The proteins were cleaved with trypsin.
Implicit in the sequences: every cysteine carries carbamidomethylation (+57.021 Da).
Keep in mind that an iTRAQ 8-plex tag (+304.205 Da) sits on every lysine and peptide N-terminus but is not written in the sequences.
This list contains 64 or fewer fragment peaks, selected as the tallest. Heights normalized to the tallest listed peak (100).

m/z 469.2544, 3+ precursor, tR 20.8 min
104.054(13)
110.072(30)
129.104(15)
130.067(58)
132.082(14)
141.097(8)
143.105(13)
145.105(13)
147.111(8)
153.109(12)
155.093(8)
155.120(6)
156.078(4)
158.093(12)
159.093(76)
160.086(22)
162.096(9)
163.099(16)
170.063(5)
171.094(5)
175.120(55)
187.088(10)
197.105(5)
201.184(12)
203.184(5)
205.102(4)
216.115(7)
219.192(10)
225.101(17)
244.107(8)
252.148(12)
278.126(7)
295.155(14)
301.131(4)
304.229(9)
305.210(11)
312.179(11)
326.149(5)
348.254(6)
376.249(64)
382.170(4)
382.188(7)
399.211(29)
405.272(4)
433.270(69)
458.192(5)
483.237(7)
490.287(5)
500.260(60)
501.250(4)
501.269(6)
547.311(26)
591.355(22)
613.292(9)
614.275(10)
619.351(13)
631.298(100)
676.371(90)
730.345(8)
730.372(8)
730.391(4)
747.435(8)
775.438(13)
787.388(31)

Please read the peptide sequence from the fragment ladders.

The neutral mass calculated from the precursor m/z 469.2544 and charge 3+ is 1404.741 Da.

y fragments, read from the C-terminus, starting with one water and one proton (19.018):
y1 175.120: +156.102 = R
y2 312.179: +137.059 = H
y3 399.211: +87.032 = S
y4 500.260: +101.049 = T
y5 631.298: +131.038 = M
y6 730.372: +99.074 = V
y7 787.388: +57.016 = G
Last y ion to MH+: 618.36 = a gap that fits Q + W, after taking off the terminal +304.21 (order open)

b series, reading in from the N-terminus, initial value a proton (1.007):
b1 376.249: +375.242 = A with the terminal +304.21
b2 433.270: +57.021 = G
b3 619.351: +186.081 = W
b4 676.371: +57.020 = G
b5 775.438: +99.067 = V

Peptide: AGWGVMTSHR | calculated mass: 1404.724 Da.

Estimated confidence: 90%
What each peak is: imm(M) at 104.054; imm(H) at 110.072; y1-17 at 158.093; imm(W) at 159.093; y1 at 175.120; GW-28 internal at 216.115; GW internal at 244.107; y2-17 at 295.155; GWG internal at 301.131; y2 at 312.179; TSH internal at 326.149; a1 at 348.254; b1 at 376.249; y3-17 at 382.188; y3 at 399.211; a2 at 405.272; b2 at 433.270; y4-17 at 483.237; y4 at 500.260; a3 at 591.355; y5-18 at 613.292; y5-17 at 614.275; b3 at 619.351; y5 at 631.298; b4 at 676.371; y6 at 730.372; b5 at 775.438; y7 at 787.388